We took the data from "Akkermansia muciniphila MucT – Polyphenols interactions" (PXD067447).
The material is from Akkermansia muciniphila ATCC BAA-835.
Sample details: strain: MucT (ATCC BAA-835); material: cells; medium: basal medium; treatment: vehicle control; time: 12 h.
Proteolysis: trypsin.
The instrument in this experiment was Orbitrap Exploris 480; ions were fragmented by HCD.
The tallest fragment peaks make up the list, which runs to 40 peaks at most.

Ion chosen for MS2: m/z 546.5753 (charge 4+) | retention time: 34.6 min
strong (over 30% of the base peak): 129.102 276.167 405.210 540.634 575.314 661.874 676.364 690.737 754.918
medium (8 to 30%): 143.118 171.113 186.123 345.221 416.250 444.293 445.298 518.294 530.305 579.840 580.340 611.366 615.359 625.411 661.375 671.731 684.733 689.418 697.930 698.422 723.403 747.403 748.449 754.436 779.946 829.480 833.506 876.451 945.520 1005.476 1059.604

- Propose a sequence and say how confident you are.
  LGGIGKVIAKKLEEATGIETR
ID confidence: 99%

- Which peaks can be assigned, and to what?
  690.737 -> y20+++; 575.314 -> y5; 405.210 -> y3; 676.364 -> y6; 276.167 -> y2; 671.731 -> y19+++; 829.480 -> y15++; 833.506 -> b17++; 518.294 -> y4; 143.118 -> a2; 171.113 -> b2; 186.123 -> internal GK; 723.403 -> y13++; 747.403 -> y7; 779.946 -> y14++; 625.411 -> b7; 1005.476 -> y9; 876.451 -> y8